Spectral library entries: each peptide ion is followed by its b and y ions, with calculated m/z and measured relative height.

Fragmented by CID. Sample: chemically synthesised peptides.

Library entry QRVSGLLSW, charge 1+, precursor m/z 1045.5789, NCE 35
(292.129, 1) = y2;
(384.235, 4) = b3;
(405.213, 1) = y3;
(471.267, 5) = b4;
(518.297, 1) = y4;
(528.289, 5) = b5;
(575.319, 1) = y5;
(641.373, 8) = b6;
(662.351, 3) = y6;
(754.457, 20) = b7;
(761.419, 4) = y7;
(841.489, 100) = b8;
(917.520, 8) = y8

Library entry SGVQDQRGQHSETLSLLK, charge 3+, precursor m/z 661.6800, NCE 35
(244.129, 12) = b3;
(260.197, 7) = y2;
(287.202, 3) = y5(2+);
(372.188, 5) = b4;
(373.281, 7) = y3;
(386.191, 3) = b7(2+);
(402.247, 3) = y7(2+);
(460.313, 7) = y4;
(478.731, 6) = b9(2+);
(487.215, 23) = b5;
(514.293, 41) = y9(2+);
(547.260, 59) = b10(2+);
(573.397, 19) = y5;
(578.322, 8) = y10(2+);
(590.776, 26) = b11(2+);
(606.833, 11) = y11(2+);
(615.273, 16) = b6;
(655.298, 17) = b12(2+);
(674.445, 21) = y6;
(684.883, 6) = y12(2+);
(705.821, 16) = b13(2+);
(748.913, 53) = y13(2+);
(762.363, 30) = b14(2+);
(771.374, 13) = b7;
(803.487, 29) = y7;
(805.880, 31) = b15(2+);
(806.426, 100) = y14(2+);
(828.396, 12) = b8;
(862.422, 71) = b16(2+);
(870.455, 98) = y15(2+);
(890.519, 54) = y8;
(918.964, 47) = b17(2+);
(948.500, 7) = y17(2+);
(956.454, 27) = b9;
(1027.578, 14) = y9;
(1093.513, 7) = b10;
(1155.637, 1) = y10;
(1180.545, 1) = b11;
(1212.658, 2) = y11;
(1309.588, 1) = b12;
(1368.759, 1) = y12;
(1523.720, 1) = b14;
(1723.836, 1) = b16

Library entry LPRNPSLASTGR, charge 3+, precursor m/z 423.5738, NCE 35
(167.098, 1) = y3(2+);
(175.119, 4) = y1;
(184.126, 1) = b3(2+);
(210.614, 2) = y4(2+);
(211.144, 2) = b2;
(232.140, 7) = y2;
(241.148, 1) = b4(2+);
(246.132, 6) = y5(2+);
(289.674, 2) = b5(2+);
(302.674, 10) = y6(2+);
(333.188, 78) = y3;
(333.190, 78) = b6(2+);
(346.190, 1) = y7(2+);
(367.245, 10) = b3;
(389.732, 49) = b7(2+);
(394.717, 6) = y8(2+);
(420.220, 6) = y4;
(468.767, 7) = b9(2+);
(481.288, 5) = b4;
(491.257, 100) = y5;
(519.291, 3) = b10(2+);
(529.789, 3) = y10(2+);
(547.801, 1) = b11(2+);
(578.315, 19) = y11(2+);
(578.341, 19) = b5;
(604.341, 37) = y6;
(665.373, 24) = b6;
(691.373, 1) = y7;
(778.457, 8) = b7;
(788.426, 1) = y8;
(849.494, 1) = b8;
(936.526, 1) = b9

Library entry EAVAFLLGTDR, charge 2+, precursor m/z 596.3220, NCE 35
(175.119, 1) = y1;
(201.087, 3) = b2;
(281.153, 1) = y5(2+);
(290.146, 5) = y2;
(300.155, 5) = b3;
(337.695, 1) = y6(2+);
(371.193, 5) = b4;
(391.194, 15) = y3;
(411.229, 1) = y7(2+);
(446.748, 2) = y8(2+);
(448.215, 100) = y4;
(496.282, 5) = y9(2+);
(518.261, 9) = b5;
(531.801, 1) = y10(2+);
(561.299, 47) = y5;
(631.345, 16) = b6;
(674.383, 47) = y6;
(744.429, 45) = b7;
(801.451, 10) = b8;
(821.452, 33) = y7;
(892.489, 29) = y8;
(902.498, 3) = b9;
(991.557, 7) = y9;
(1017.525, 1) = b10;
(1062.594, 1) = y10

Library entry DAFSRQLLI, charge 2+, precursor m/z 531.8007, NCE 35
(187.071, 1) = b2;
(245.186, 8) = y2;
(289.140, 1) = b5(2+);
(321.719, 1) = y5(2+);
(334.140, 1) = b3;
(353.169, 1) = b6(2+);
(358.270, 1) = y3;
(409.711, 8) = b7(2+);
(421.172, 1) = b4;
(438.769, 12) = y7(2+);
(466.253, 100) = b8(2+);
(474.287, 1) = y8(2+);
(486.329, 1) = y4;
(577.273, 1) = b5;
(642.430, 1) = y5;
(705.331, 1) = b6;
(729.462, 4) = y6;
(818.416, 19) = b7;
(876.530, 1) = y7;
(931.500, 16) = b8

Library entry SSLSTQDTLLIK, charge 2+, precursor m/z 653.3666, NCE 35
(260.197, 15) = y2;
(288.155, 11) = b3;
(373.281, 27) = y3;
(375.187, 15) = b4;
(466.277, 3) = y8(2+);
(476.235, 4) = b5;
(486.365, 14) = y4;
(509.793, 5) = y9(2+);
(566.335, 91) = y10(2+);
(587.413, 16) = y5;
(604.294, 10) = b6;
(609.851, 6) = y11(2+);
(702.440, 38) = y6;
(719.321, 7) = b7;
(820.368, 6) = b8;
(830.498, 51) = y7;
(931.546, 63) = y8;
(933.452, 14) = b9;
(1018.578, 100) = y9;
(1046.536, 18) = b10;
(1131.662, 10) = y10;
(1159.620, 47) = b11